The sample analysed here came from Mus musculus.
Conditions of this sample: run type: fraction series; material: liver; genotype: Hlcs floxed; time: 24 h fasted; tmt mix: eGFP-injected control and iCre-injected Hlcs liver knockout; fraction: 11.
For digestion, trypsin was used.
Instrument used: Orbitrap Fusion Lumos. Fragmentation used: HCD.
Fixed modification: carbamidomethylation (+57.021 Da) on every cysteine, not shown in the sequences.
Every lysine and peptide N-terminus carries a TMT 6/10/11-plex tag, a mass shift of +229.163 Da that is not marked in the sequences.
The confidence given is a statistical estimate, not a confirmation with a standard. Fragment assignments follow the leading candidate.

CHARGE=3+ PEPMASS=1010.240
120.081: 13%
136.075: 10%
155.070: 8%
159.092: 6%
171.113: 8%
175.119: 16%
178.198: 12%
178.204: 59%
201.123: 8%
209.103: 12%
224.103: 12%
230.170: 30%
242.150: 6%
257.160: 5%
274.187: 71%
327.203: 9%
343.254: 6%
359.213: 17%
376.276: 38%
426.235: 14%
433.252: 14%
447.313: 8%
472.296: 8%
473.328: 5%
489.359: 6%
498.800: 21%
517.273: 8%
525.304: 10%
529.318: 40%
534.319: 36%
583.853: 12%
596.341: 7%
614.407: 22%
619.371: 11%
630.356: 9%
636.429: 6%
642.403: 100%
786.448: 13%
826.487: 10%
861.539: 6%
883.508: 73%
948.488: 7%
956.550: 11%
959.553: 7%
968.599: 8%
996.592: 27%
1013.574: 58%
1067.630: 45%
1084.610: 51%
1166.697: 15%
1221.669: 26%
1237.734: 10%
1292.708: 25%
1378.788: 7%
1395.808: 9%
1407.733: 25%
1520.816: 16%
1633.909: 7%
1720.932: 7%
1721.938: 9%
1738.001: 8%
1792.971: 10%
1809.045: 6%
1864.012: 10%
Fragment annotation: 171.113 internal-LG, 175.119 y1, 201.123 internal-SL, 209.103 internal-AH, 230.170 tag ion, 242.150 internal-GIA, 257.160 y2-NH3, 274.187 y2, 327.203 internal-GLGV, 359.213 b1, 426.235 internal-PSGIA, 472.296 b2, 517.273 y5, 525.304 internal-PSGIAV, 529.318 b3, 614.407 a4, 630.356 y6, 642.403 b4, 786.448 y8, 826.487 b6, 883.508 b7, 956.550 y10, 968.599 a8, 996.592 b8, 1013.574 y11, 1067.630 b9, 1084.610 y12, 1166.697 b10, 1221.669 y13, 1237.734 b11, 1292.708 y14, 1395.808 b13, 1407.733 y15, 1520.816 y16, 1633.909 y17, 1720.932 y18, 1721.938 y18 iso1
Interpretation: ELGLPSGIAVAASLIDAHAGGLGVIGADVR - firm
Theoretical neutral mass: 3027.6920 Da
Share of listed intensity explained: 71%
Bonds covered: 24 of 29
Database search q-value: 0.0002
Protein match: FGGY carbohydrate kinase domain-containing protein (Fggy, A2AJL3)
Residues: 246-275
Species: Mus musculus
Measured neutral mass: 3027.698 Da
Order taken from the database: P5-S6, G21-L22, G23-V24, G26-D28